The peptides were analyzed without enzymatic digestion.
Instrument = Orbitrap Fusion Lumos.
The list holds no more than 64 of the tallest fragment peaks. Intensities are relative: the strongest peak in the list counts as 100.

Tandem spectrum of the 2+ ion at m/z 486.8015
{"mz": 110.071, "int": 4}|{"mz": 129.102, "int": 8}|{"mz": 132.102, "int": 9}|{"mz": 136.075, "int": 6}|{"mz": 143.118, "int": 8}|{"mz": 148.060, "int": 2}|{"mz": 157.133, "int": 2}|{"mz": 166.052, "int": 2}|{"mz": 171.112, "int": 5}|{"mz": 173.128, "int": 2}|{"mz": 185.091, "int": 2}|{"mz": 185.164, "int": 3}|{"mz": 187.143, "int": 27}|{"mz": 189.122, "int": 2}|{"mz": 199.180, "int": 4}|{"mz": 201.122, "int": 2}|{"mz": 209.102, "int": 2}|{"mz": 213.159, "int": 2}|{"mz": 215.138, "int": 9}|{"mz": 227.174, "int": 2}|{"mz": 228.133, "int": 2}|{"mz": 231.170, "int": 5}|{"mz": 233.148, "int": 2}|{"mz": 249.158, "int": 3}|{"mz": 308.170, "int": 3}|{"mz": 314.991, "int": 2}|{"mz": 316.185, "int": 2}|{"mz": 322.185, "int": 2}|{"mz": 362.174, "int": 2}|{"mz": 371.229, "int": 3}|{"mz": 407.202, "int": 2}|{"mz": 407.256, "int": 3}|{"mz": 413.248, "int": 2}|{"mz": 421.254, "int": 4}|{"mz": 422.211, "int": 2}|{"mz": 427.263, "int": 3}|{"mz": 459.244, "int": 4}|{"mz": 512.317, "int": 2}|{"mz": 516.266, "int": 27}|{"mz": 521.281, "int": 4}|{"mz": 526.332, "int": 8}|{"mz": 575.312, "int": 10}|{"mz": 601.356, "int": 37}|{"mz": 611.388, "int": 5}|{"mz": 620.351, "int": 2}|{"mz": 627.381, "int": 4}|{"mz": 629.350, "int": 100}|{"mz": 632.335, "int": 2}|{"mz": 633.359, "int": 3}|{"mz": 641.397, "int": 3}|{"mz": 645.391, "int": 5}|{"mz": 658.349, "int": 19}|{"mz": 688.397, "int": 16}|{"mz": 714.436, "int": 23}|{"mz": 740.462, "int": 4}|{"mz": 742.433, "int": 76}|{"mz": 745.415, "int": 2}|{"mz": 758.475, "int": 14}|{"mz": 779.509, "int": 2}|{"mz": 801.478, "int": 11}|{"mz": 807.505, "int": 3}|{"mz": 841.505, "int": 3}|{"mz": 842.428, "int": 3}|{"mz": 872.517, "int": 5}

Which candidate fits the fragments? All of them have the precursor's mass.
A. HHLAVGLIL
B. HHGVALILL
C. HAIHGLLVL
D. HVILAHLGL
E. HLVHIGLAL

Choice C, HAIHGLLVL.

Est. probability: 99%
Annotation: 629.350 [b6+]; 742.433 [b7+]; 601.356 [a6+]; 516.266 [b5+]; 714.436 [a7+]; 132.102 [y1+]; 143.118 [int(GL-CO)]; 171.112 [int(GL)]; 231.170 [y2+]; 421.254 [b8++]; 459.244 [b4+]; 199.180 [int(LL-CO)]; 110.071 [imm. H]; 841.505 [b8+]; 308.170 [int(IHG)]; 209.102 [b2+]; 213.159 [y2-H2O+]; 322.185 [b3+]; 227.174 [int(LL)]